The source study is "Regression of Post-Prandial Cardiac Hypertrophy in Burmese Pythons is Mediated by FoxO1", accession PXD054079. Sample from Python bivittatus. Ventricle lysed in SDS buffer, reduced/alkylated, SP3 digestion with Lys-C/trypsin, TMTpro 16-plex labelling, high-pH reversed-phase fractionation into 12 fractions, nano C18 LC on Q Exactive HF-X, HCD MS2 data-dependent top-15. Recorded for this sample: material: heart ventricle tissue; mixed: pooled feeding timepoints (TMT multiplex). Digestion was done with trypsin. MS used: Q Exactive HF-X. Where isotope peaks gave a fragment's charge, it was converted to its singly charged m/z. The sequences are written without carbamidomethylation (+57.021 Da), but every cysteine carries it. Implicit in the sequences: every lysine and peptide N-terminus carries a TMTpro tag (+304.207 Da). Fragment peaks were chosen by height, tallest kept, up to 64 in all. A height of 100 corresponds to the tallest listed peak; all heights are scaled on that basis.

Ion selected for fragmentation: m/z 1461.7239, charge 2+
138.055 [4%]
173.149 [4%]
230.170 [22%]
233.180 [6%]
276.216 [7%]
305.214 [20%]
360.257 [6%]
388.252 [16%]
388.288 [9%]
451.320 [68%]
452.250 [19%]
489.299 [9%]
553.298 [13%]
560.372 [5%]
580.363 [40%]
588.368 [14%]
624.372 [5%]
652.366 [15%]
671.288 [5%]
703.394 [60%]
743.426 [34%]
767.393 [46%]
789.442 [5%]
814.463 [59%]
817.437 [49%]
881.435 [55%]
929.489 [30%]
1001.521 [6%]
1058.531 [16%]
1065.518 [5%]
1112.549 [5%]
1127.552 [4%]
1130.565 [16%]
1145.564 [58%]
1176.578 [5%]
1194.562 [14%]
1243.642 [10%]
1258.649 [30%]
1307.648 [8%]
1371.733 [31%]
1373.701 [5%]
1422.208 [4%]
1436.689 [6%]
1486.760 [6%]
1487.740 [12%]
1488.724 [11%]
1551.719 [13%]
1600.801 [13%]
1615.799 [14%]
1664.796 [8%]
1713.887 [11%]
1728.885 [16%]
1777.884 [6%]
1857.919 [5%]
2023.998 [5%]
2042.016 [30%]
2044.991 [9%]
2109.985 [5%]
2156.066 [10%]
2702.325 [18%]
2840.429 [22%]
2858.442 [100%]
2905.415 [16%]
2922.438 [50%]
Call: M(ox)TVDNPSELEDLLSEDAYEK (confident)
Error: -0.6 ppm
Cleavages seen: 18 of 19
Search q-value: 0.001
Protein: Glycine cleavage system H protein (GCSH, A0A9F3W376)
Protein positions: 119-138
Marked peaks: {"tag ion": 305.214, "y1": 451.320, "b1": 452.250, "b2-CH4SO": 489.299, "b2": 553.298, "y2": 580.363, "b3-CH4SO": 588.368, "a3": 624.372, "b3": 652.366, "internal PSELED": 671.288, "b4-CH4SO": 703.394, "y3": 743.426, "b4": 767.393, "y4": 814.463, "b5-CH4SO": 817.437, "b5": 881.435, "y5": 929.489, "b7-CH4SO": 1001.521, "y6": 1058.531, "b7": 1065.518, "y7-H2O": 1127.552, "b8-CH4SO": 1130.565, "y7": 1145.564, "b8": 1194.562, "b9-CH4SO": 1243.642, "y8": 1258.649, "b9": 1307.648, "y9": 1371.733, "b10": 1436.689, "y10": 1486.760, "b11": 1551.719, "b12-CH4SO": 1600.801, "y11": 1615.799, "b12": 1664.796, "b13-CH4SO": 1713.887, "y12": 1728.885, "b13": 1777.884, "y13": 1857.919, "y15-H2O": 2023.998, "y15": 2042.016, "b16-CH4SO": 2044.991, "y16": 2156.066, "prec": 2922.438}